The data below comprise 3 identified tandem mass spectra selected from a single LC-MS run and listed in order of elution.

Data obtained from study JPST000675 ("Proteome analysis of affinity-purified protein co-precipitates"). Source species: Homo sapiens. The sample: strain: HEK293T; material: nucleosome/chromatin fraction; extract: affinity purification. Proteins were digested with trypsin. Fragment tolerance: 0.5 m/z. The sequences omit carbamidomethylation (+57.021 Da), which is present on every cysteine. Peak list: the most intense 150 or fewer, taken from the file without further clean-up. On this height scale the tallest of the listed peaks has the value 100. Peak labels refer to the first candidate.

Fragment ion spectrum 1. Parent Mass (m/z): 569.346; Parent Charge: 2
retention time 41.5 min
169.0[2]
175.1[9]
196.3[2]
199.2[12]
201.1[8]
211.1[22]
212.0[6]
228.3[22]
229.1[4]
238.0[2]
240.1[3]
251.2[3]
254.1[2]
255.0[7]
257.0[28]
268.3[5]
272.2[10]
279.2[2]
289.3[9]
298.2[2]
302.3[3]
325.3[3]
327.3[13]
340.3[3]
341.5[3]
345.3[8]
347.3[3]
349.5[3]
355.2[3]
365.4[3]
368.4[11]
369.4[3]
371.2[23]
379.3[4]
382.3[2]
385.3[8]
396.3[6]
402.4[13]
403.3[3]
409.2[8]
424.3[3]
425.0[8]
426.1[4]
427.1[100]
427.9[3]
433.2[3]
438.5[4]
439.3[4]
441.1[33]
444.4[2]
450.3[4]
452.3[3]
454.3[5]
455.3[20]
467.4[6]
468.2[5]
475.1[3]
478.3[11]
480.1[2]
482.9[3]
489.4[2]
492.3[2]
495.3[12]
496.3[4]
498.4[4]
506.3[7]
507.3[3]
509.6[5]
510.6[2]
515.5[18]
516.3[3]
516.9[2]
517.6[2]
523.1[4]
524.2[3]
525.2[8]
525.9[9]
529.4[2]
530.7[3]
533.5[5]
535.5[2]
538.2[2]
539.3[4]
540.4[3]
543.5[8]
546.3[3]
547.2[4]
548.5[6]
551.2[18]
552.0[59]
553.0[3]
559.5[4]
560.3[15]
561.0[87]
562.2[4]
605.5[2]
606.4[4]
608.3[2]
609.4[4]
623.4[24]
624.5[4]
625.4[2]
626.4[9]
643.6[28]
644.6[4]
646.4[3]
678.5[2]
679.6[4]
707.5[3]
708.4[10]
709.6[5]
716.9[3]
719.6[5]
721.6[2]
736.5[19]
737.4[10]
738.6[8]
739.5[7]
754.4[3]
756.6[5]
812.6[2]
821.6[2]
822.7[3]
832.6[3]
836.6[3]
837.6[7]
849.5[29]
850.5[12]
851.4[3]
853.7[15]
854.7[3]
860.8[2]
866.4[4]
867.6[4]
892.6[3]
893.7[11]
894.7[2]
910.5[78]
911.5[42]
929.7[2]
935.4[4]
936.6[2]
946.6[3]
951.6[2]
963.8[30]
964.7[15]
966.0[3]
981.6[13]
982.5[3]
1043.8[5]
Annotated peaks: y1 = 175.1, b2-NH3 = 211.1, b2 = 228.3, b3-NH3 = 268.3, y2-NH3 = 272.2, y2 = 289.3, b4 = 382.3, y3-NH3 = 385.3, y3 = 402.4, y3 isotope = 403.3, b5-NH3 = 478.3, b5 = 495.3, b5 isotope = 496.3, y4 = 515.5, b6-H2O = 605.5, b6 = 623.4, b6 isotope = 624.5, y5-NH3 = 626.4, y5 = 643.6, y5 isotope = 644.6, b7 = 736.5, b7 isotope = 737.4, y6 = 756.6, b8-NH3 = 832.6, b8 = 849.5, b8 isotope = 850.5, y7 = 853.7, y7 isotope = 854.7, y8-NH3 = 893.7, y8-NH3 isotope = 894.7, y8 = 910.5, y8 isotope = 911.5, b9 = 963.8, b9 isotope = 964.7
Best hit: ARGPIQILNR
Probability: 0.99
Lower-ranked matches: none
Protein: DNA-directed RNA polymerase II subunit RPB2 (POLR2B, P30876)

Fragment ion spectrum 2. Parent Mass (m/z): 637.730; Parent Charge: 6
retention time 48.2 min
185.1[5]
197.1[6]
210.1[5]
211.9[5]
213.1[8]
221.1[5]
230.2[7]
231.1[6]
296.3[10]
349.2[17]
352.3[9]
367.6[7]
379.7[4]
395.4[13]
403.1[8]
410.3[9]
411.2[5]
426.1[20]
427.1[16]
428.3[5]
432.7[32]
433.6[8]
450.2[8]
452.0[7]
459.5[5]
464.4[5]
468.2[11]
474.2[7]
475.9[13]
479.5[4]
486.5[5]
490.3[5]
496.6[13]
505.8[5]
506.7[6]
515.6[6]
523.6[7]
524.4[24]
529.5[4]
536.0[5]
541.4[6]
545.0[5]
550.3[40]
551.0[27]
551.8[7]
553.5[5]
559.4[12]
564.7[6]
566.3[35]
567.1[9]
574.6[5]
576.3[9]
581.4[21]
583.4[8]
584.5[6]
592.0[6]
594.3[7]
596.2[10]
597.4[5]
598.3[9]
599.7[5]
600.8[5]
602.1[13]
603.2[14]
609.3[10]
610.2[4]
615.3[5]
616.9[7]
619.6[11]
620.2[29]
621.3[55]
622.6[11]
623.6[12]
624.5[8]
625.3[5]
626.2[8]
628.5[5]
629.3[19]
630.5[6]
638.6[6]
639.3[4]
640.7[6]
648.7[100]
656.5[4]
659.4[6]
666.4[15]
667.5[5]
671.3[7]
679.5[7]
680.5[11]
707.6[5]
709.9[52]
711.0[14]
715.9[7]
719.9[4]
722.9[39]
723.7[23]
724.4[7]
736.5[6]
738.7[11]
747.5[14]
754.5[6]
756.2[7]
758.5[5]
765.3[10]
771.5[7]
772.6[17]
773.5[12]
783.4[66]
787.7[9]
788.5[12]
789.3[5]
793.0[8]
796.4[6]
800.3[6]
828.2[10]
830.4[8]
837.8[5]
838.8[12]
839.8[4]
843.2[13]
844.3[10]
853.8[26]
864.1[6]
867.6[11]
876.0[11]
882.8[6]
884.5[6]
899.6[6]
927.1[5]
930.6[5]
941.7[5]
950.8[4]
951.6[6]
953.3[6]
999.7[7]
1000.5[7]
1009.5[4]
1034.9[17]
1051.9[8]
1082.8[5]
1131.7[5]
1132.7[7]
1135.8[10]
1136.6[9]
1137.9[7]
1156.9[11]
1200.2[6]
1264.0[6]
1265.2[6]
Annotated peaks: b2 = 213.1, y10++ = 550.3, y5 = 559.4, y12++ = 648.7, y6 = 656.5, b24+++ = 843.2, y24+++ = 853.8, y8 = 899.6, b11 = 1135.8, b11 isotope = 1136.6
Best hit: LVTVTKPVPVTKPVTVSRPIVVSKPVTVSRPIAISR
Probability: 0.90
Lower-ranked matches: none
Protein: Zinc finger protein 512B (ZNF512B, Q96KM6)

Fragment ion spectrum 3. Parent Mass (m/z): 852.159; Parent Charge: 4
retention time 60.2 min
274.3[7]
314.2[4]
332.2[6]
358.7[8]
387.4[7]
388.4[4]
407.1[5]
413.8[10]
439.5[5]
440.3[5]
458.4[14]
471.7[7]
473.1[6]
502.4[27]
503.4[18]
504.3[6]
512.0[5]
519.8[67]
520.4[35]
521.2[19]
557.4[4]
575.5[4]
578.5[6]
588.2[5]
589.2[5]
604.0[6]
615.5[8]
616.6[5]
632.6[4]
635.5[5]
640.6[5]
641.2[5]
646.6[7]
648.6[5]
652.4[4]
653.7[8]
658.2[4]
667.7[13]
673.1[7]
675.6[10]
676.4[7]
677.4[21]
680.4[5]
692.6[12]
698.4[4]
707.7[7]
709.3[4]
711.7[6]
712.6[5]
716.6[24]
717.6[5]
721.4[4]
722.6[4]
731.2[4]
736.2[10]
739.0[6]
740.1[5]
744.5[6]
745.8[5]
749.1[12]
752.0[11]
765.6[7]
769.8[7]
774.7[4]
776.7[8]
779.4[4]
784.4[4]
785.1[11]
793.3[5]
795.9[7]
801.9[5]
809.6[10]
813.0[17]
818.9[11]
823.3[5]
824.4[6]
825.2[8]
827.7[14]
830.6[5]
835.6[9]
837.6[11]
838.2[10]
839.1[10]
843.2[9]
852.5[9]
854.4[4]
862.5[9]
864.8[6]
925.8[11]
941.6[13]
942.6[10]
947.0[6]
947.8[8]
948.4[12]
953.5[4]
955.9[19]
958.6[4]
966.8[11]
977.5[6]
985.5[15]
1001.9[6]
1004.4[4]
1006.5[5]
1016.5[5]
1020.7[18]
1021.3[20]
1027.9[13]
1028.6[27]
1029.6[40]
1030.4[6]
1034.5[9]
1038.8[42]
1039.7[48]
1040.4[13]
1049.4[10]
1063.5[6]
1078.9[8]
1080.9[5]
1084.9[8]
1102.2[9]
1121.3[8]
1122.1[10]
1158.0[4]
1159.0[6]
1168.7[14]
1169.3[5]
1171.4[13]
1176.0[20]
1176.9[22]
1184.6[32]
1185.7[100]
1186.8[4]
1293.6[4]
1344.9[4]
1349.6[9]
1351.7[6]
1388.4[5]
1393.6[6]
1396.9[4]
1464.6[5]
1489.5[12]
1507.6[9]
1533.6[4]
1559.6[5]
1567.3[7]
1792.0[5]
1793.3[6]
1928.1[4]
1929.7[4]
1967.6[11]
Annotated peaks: y2 = 274.3, y3 = 387.4, y4 = 502.4, y9++ = 519.8, y5 = 615.5, b5 = 635.5, b11++ = 675.6, y6 = 716.6, y6 isotope = 717.6, y7-NH3 = 827.7, b7 = 862.5, y8 = 941.6, b16++ = 955.9, b8 = 977.5, b18++ = 1027.9, y9 = 1038.8, b21-H2O++ or b21-NH3++ = 1176.0, b21++ = 1184.6, b11 = 1349.6, y12 = 1351.7
Best hit: TYEQIKVDENENCSSLGSPSEPPQTLDLVR
Probability: 0.90
Lower-ranked matches: none
Protein: Regulation of nuclear pre-mRNA domain-containing protein 1A (RPRD1A, Q96P16)